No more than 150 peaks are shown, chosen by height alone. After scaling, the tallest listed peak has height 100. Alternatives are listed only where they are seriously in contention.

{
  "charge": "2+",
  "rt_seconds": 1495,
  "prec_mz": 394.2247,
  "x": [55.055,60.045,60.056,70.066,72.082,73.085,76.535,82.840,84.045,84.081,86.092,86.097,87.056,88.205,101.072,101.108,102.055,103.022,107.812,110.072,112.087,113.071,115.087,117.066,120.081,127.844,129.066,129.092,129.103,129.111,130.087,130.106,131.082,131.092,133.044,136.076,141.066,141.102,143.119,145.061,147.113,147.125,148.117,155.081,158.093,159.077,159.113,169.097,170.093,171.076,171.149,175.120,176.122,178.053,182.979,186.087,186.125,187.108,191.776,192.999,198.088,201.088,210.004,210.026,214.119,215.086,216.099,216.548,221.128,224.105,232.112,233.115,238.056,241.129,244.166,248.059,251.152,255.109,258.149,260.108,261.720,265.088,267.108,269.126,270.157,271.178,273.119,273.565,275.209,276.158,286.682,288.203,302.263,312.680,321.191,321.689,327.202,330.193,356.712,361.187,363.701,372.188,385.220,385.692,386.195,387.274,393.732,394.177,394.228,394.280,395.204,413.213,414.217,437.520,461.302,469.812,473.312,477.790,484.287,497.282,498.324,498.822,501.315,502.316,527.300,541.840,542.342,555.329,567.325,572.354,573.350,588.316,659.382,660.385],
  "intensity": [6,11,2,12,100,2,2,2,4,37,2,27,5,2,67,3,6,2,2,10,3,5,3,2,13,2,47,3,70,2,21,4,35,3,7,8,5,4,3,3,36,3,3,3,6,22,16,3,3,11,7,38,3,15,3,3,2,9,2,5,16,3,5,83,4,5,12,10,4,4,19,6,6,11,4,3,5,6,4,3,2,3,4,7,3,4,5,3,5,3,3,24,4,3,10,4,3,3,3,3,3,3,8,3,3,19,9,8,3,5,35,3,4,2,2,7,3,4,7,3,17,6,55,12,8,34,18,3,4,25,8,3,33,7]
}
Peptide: GASANVLR
Confidence: almost certain
Other possibilities: n/a
Modified residues: none | Elemental formula: C32H58N12O11 | Backbone bonds with an ion: 6 of 7 | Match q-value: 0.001 | From protein: ADP/ATP translocase (Esi_0211_0009, D7FR66) | Location: 277-284 | Species: Ectocarpus siliculosus | Neutral mass: 786.435 Da
Fragment ions: 175.120 [y1]; 288.203 [y2]; 387.274 [y3]; 501.315 [y4]; 572.354 [y5]; 286.682 [y5^2+]; 659.382 [y6]; 330.193 [y6^2+]; 129.066 [b2]; 216.099 [b3]; 158.093 [y1-NH3]; 271.178 [y2-NH3]; 484.287 [y4-NH3]; 555.329 [y5-NH3]; 321.191 [y6-H2O^2+]; 356.712 [y7-H2O^2+]; 198.088 [b3-H2O]; 269.126 [b4-H2O]; 101.072 [a2]; 385.220 [parent-H2O^2+]; 394.228 [parent^2+]; 131.082 [int. AS-CO]; 141.066 [int. AS-H2O]; 159.077 [int. AS]; 186.087 [int. AN]; 186.125 [int. NV-CO]; 214.119 [int. NV]; 255.109 [int. SAN-H2O]; 273.119 [int. SAN]; 327.202 [int. NVL]; 372.188 [int. SANV]; 60.045 [imm S]; 72.082 [imm V]; 86.097 [imm L/I]; 87.056 [imm N]; 112.087 [imm R-NH3]; 73.085 [imm V isotope]; 176.122 [y1 isotope]; 502.316 [y4 isotope]; 660.385 [y6 isotope]

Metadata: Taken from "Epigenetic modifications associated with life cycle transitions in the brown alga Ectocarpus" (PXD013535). Organism of origin: Ectocarpus siliculosus. Recorded for this sample: strain: Ec32; material: histones from isolated nuclei; extract: acid-extracted histones, SDS-PAGE gel band, protease digest. Proteolytic enzyme: trypsin. Acquisition: HCD on Q Exactive HF-X.